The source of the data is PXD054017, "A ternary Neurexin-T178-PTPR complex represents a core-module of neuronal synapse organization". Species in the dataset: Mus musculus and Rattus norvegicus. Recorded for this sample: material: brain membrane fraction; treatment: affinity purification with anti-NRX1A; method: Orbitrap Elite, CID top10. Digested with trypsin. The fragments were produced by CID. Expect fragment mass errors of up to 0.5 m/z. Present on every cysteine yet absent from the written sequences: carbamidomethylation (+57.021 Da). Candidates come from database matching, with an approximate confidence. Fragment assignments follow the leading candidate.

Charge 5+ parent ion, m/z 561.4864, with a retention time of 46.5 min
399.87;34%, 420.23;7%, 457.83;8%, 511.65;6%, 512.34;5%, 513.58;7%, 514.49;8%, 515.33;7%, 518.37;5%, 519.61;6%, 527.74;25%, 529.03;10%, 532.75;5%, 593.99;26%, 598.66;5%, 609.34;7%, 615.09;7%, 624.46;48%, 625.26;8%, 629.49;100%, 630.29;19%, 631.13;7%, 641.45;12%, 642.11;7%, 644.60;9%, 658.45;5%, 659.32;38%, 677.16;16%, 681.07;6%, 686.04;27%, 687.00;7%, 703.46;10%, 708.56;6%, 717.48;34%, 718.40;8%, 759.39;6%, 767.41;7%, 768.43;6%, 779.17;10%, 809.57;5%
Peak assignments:
* 514.49 = y4
* 399.87 = y6²⁺ +KR
* 593.99 = y9²⁺ +CLD
* 629.49 = y10²⁺ +A
* 686.04 = y11²⁺ +I
* 779.17 = y12²⁺ +W
* 644.60 = y16³⁺
* 658.45 = b7
* 624.46 = b13²⁺
* 717.48 = b14²⁺ +W
Proposed sequence: VAAHAAHSQSSAEWIACLDKRPLER
Confidence in the match: very strong, 99%
Close rivals: none found
Mods: only the fixed ones
Molecular formula: C120H191N39O37S
Calculated mass: 2802.3984 Da
Precursor mass error: -1.0 ppm
Protein match: Rap guanine nucleotide exchange factor 4 (Rapgef4, Q9EQZ6)
Location: 2-26
Species: Mus musculus
Order not fixed by the main ion series: V1-H7, S8-Q9, S10-E13, C17-D19, K20-R21, P22-R25